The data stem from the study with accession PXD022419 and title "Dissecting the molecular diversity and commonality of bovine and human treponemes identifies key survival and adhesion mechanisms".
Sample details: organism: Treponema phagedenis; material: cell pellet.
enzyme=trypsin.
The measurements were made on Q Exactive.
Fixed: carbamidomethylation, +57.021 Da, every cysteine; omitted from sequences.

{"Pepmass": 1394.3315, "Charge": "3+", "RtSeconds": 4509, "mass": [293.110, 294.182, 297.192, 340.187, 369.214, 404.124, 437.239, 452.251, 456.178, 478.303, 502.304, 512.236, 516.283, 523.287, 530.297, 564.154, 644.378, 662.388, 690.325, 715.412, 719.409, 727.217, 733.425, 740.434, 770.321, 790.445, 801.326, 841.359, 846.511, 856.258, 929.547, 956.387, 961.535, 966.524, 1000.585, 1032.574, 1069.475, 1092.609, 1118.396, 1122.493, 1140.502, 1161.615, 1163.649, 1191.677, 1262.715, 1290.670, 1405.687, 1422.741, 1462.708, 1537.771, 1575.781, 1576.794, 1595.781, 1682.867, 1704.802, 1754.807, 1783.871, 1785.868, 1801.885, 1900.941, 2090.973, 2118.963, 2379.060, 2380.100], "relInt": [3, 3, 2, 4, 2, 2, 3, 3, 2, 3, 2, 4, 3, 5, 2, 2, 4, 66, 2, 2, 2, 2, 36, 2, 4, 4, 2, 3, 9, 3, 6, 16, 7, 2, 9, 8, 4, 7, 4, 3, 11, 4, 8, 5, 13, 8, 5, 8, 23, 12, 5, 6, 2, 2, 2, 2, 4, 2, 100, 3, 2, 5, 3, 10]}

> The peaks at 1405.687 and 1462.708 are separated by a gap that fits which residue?
The separation is 57.021, consistent with glycine (G) at residue mass 57.021.

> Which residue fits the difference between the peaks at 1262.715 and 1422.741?
The separation is 160.026, consistent with cysteine (C) with carbamidomethylation at residue mass 160.031.

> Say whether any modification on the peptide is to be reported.
Yes. Modification list: deamidation on N14.

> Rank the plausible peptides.
APKPEPIGPIYVCN[Deamidated]GCAYEYVPELGDEEADIAPGTLFK (secure)

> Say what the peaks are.
294.182: y2 | 297.192: b3 | 340.187: int. EPI | 369.214: int. PGTL | 404.124: int. N[Deamidated]GCA | 437.239: int. PEPI | 452.251: int. PKPE | 456.178: int. YEY | 478.303: int. PIGPI | 512.236: int. PELGD | 516.283: int. PGTLF | 523.287: b5 | 644.378: y6-H2O | 662.388: y6 | 715.412: b7-H2O | 733.425: b7 | 790.445: b8 | 846.511: y8 | 961.535: y9 | 1000.585: b10 | 1032.574: y10 | 1161.615: y11 | 1163.649: b11 | 1262.715: b12 | 1405.687: y13 | 1422.741: b13 | 1462.708: y14 | 1537.771: b14 | 1575.781: y15 | 1576.794: b15-H2O | 1783.871: y17-H2O | 1801.885: y17 | 1900.941: y18 | 2380.100: b21

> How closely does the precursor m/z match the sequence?
The theoretical value, m/z 1394.3305, yields a relative error of +0.7 ppm.

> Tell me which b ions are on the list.
b3, b5, b7, b8, b10, b11, b12, b13, b14 and b21.

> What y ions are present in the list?
y2, y6, y8, y9, y10, y11, y13, y14, y15, y17 and y18.

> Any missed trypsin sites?
The peptide contains none.